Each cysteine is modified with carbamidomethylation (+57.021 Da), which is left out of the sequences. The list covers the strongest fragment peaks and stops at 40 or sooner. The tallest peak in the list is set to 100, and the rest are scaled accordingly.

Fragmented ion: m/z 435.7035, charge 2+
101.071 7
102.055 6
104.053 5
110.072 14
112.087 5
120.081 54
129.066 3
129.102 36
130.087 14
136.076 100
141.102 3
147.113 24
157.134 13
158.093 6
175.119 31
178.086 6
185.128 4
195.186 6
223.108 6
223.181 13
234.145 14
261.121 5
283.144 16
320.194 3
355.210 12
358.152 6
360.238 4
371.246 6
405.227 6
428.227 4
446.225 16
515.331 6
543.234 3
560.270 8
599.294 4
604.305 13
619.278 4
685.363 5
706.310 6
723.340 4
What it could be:
1. FYNPDSK | 0.99
Modifications: none | Molecular formula: C40H55N9O13 | Precursor mass error: +0.6 ppm | Explained intensity: 58% | Cleavages seen: 5 of 6 | Protein: Vinculin (A0A8R2M8N6) | Protein positions: 573-579 | Species: Bombyx mori | Measured neutral mass: 869.392 Da | Order taken from the database: P4-D5
Peak labels: 136.076 imm Y | 120.081 imm F | 129.102 y1-H2O | 147.113 y1 | 283.144 a2 | 446.225 y4 | 130.087 y1-NH3 | 234.145 y2 | 560.270 y5 | 706.310 y6-NH3 | 723.340 y6

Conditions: In terms of species, the sample is from Bombyx mori. Digestion enzyme: trypsin. Fragmentation was carried out by HCD, with Orbitrap Exploris 480 as the instrument.